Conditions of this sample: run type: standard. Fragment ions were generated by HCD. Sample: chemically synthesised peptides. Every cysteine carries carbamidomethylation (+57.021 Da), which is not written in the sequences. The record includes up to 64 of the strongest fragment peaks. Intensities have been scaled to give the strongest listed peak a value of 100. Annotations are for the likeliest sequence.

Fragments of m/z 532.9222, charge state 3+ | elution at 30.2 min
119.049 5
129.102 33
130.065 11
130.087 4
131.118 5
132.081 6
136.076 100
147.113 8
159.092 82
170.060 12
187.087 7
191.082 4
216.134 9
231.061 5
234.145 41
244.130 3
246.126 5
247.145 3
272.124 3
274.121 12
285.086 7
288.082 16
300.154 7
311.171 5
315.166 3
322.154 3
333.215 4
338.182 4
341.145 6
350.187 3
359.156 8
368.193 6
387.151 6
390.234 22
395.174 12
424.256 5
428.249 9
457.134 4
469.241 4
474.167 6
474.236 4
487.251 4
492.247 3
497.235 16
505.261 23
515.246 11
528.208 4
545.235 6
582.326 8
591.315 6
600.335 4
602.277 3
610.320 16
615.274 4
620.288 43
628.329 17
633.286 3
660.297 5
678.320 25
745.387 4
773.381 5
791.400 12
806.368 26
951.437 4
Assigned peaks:
147.113: y1
234.145: y2
333.215: y3
390.234: y4
505.261: y5
620.288: y6
806.368: y7
515.246: b5
628.329: b6
791.400: b7
129.102: y1-H2O
130.087: y1-NH3
216.134: y2-H2O
487.251: y5-H2O
244.130: y5-H2O++
602.277: y6-H2O
395.174: y7-NH3++
311.171: b3-H2O
368.193: b4-H2O
497.235: b5-H2O
610.320: b6-H2O
773.381: b7-H2O
600.335: a6
231.061: int. DD
272.124: int. DGV
288.082: int. DDG
300.154: int. GEL
315.166: int. KGE
359.156: int. DGVS
387.151: int. DDGV
428.249: int. KGEL
136.076: immonium Y
159.092: immonium W
Possible sequences:
1. EAKGELYWDDGVSK - 99%
Modifications: none; Chemical formula: C71H105N17O25; Calculated monoisotopic mass: 1595.7468 Da; Intensity explained: 76%; Backbone bonds with an ion: 9 of 13; Residues the ladder does not order: E1-E5